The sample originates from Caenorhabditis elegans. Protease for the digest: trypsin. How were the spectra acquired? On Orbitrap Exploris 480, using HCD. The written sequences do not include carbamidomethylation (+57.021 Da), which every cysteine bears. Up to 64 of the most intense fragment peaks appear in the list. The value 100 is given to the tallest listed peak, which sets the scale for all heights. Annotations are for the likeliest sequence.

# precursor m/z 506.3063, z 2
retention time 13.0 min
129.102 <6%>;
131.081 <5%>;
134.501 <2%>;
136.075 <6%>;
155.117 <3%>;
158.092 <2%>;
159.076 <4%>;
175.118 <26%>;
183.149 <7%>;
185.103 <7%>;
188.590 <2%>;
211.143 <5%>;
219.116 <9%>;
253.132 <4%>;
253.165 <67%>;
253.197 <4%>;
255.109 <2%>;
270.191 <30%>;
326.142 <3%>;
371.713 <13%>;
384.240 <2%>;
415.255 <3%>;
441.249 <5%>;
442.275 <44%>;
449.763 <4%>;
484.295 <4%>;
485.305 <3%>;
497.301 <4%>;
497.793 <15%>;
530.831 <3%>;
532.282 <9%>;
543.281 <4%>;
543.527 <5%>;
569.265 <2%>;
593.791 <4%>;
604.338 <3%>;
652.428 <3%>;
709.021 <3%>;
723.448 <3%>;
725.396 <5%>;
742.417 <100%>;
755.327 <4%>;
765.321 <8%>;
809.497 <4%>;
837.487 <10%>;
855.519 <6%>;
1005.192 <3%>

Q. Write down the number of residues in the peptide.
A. Residues: 9.

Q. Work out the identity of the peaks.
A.
m/z 175.118: y1
m/z 532.282: y5
m/z 742.417: y7
m/z 371.713: y7^2
m/z 449.763: y8^2
m/z 270.191: b2
m/z 723.448: b7
m/z 837.487: b8
m/z 158.092: y1-NH3
m/z 725.396: y7-NH3
m/z 441.249: y8-NH3^2
m/z 253.165: b2-NH3
m/z 809.497: a8
m/z 497.301: p-H2O^2
m/z 497.793: p-NH3^2
m/z 183.149: internal PI-CO
m/z 211.143: internal PI

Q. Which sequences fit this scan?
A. IRPIATANR (confidence 0.98)